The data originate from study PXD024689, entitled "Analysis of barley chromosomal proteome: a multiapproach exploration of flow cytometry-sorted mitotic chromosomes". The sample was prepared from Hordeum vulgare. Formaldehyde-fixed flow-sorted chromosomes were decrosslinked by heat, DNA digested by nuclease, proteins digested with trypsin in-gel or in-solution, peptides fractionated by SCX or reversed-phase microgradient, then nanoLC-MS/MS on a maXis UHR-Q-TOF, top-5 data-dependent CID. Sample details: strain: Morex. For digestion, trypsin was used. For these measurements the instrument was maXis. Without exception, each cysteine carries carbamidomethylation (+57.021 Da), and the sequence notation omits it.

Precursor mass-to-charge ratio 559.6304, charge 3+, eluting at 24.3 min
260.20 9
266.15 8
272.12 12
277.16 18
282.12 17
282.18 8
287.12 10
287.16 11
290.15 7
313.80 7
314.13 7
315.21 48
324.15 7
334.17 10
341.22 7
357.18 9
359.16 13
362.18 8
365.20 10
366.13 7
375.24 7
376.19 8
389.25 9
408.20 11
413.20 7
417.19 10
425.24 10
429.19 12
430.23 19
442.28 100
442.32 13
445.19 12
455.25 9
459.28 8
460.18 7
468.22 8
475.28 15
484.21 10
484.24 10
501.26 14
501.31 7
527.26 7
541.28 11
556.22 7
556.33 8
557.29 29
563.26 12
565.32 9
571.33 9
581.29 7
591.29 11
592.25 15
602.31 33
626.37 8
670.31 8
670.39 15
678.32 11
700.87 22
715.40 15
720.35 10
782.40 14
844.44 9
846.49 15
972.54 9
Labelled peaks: 315.21 y3, 430.23 y4, 501.26 y5, 602.31 y6, 715.40 y7, 844.44 y8, 972.54 y9, 700.87 y13(2+), 782.40 y14(2+), 277.16 b2, 334.17 b3, 413.20 y4-NH3, 484.24 y5-NH3, 282.12 internal GSH, 359.16 internal TADA, 429.19 internal GSHF
Sequences that fit:
1) IYGSHFKEITADAPK - 0.99
Modifications: none
Chemical formula: C77H117N19O23
Intensity explained: 32%
Bond coverage: 10 of 14
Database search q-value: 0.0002
Observed mass: 1675.869 Da
Order not shown by the fragments: S4-F6, A13-K15